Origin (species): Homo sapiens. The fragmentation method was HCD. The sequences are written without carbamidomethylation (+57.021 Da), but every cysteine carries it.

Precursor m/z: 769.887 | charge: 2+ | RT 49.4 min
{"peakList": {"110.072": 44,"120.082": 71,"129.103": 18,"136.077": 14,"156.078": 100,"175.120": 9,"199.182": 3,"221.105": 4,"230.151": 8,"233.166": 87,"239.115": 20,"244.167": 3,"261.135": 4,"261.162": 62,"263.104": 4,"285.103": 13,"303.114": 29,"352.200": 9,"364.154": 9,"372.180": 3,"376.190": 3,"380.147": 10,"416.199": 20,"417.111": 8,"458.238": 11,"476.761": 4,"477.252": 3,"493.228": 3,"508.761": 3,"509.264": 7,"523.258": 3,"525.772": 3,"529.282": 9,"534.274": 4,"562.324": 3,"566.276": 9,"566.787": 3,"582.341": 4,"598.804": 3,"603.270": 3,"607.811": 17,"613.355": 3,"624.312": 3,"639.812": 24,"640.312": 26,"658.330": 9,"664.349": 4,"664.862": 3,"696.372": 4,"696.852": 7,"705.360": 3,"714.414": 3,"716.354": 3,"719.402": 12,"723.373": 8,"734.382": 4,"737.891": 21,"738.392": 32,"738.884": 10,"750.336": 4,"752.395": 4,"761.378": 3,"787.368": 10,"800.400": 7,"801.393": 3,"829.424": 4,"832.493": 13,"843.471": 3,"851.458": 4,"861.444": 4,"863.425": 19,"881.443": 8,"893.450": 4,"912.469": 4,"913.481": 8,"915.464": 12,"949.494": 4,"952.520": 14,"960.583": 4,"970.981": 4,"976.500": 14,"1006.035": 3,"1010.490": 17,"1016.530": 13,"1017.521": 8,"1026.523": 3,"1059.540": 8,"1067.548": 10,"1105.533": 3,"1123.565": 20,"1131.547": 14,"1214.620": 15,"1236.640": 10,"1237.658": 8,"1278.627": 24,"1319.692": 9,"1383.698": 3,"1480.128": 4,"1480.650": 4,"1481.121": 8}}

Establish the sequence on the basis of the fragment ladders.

The neutral mass calculated from the precursor m/z 769.887 and charge 2+ is 1537.759 Da.

y series, read from the C-terminus, starting from water plus a proton (19.018):
y1 156.078: +137.060 = H
y2 303.114: +147.036 = M(+15.99)
y3 416.199: +113.085 = L/I
y4 529.282: +113.083 = L/I
y5 658.330: +129.048 = E
y6 787.368: +129.038 = E
y7 915.464: +128.096 = K
y8 1016.530: +101.066 = T
y9 1131.547: +115.017 = D
y10 1278.627: +147.080 = F
MH+ exceeds the last y ion by 260.14, corresponding to a gap (could be F + L/I, in either order)

b series, read from the N-terminus, starting from a proton (1.007):
b2 261.162: +260.155 = a gap (could be F + L/I, in either order)
b4 523.258: +262.096 = a gap (could be D + F, or M + M, in either order)
b5 624.312: +101.054 = T
b6 752.395: +128.083 = K
b7 881.443: +129.048 = E
b8 1010.490: +129.047 = E
b9 1123.565: +113.075 = L/I
b11 1383.698: +260.133 = a gap (could be F + L/I, or L/I + M(+15.99), or P + Y, in either order)
Subtract the last b ion from the whole peptide (MH+, less water): 137.06 = H

Result: (260.155 Da)FDTKEELLM[Oxidation]H, incomplete where a mass is shown. Read L as L or I.

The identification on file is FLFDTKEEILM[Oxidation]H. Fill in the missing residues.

260.155 = FL (calculated 260.152)
Calculated mass 1537.749 Da; observed 1537.759 Da.

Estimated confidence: confident, 99%
Annotated peaks: [(156.078, "y1"), (233.166, "a2"), (120.082, "imm F"), (261.162, "b2"), (110.072, "imm H"), (738.392, "prec-CH4SO²⁺ iso1"), (303.114, "y2"), (640.312, "y5-H2O"), (639.812, "y10²⁺"), (1278.627, "y10"), (737.891, "prec-CH4SO²⁺"), (1123.565, "b9"), (239.115, "y2-CH4SO"), (416.199, "y3"), (863.425, "b7-H2O"), (1010.490, "b8"), (607.811, "y10-CH4SO²⁺"), (1214.620, "y10-CH4SO"), (1131.547, "y9"), (952.520, "y8-CH4SO"), (1016.530, "y8"), (285.103, "y2-H2O"), (915.464, "y7"), (458.238, "y7²⁺"), (787.368, "y6"), (1067.548, "y9-CH4SO"), (658.330, "y5"), (566.276, "y9²⁺"), (364.154, "FDT internal"), (1319.692, "b11-CH4SO"), (529.282, "y4"), (352.200, "y3-CH4SO"), (230.151, "TK internal"), (881.443, "b7"), (723.373, "y6-CH4SO"), (263.104, "FD internal"), (752.395, "b6"), (476.761, "y8-CH4SO²⁺"), (734.382, "b6-H2O"), (534.274, "y9-CH4SO²⁺"), (523.258, "b4"), (1383.698, "b11"), (761.378, "prec-NH3²⁺"), (508.761, "y8²⁺"), (376.190, "LFD internal"), (372.180, "EEI internal"), (624.312, "b5")]